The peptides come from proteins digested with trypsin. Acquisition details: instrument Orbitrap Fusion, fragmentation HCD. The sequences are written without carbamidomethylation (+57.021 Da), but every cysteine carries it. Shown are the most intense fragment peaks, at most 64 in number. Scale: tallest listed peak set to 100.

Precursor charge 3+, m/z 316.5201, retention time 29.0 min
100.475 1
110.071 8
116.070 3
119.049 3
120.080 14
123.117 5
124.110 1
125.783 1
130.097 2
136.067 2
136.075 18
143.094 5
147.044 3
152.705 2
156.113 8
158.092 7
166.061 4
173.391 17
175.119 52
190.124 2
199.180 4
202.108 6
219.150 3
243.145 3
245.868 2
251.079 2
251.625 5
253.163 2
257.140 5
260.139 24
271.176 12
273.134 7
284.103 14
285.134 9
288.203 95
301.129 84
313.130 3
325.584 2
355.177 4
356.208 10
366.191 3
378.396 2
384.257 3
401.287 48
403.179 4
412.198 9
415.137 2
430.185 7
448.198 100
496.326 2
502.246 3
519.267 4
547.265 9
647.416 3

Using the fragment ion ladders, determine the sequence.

From precursor m/z 316.5201 and charge 3+, the neutral mass comes to 946.538 Da.

y ladder, read from the C-terminal end, beginning with water plus a proton (19.018):
y1 175.119: +156.101 = R
y2 288.203: +113.084 = L/I
y3 401.287: +113.084 = L/I
Step from the final y ion to the whole peptide (MH+): 546.26 = a gap that this step does not resolve

For the b series, read from the N-terminus and start from a proton (1.007):
b2 301.129: +300.122 = a gap consistent with H + Y, or N + W
b3 448.198: +147.069 = F
b4 547.265: +99.067 = V
Subtracting water and the last b ion from MH+: 382.27 = a gap that this step does not resolve

Partial sequence: [gap 300.122]FVLLR. Mass does not tell L from I, so L stands for either.

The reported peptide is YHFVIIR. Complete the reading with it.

Gap 300.122 -> YH (300.122)
The peptide's calculated mass is 946.539 Da.

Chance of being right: 0.99
Peak annotations: y1 175.119; y2 288.203; y3 401.287; b2 301.129; b3 448.198; b4 547.265; y1-17 158.092; y2-17 271.176; y3-17 384.257; b3-18 430.185; a2 273.134; a4 519.267; HF-28 internal 257.140; HF internal 285.134; Imm-H 110.071; Imm-F 120.080; Imm-Y 136.075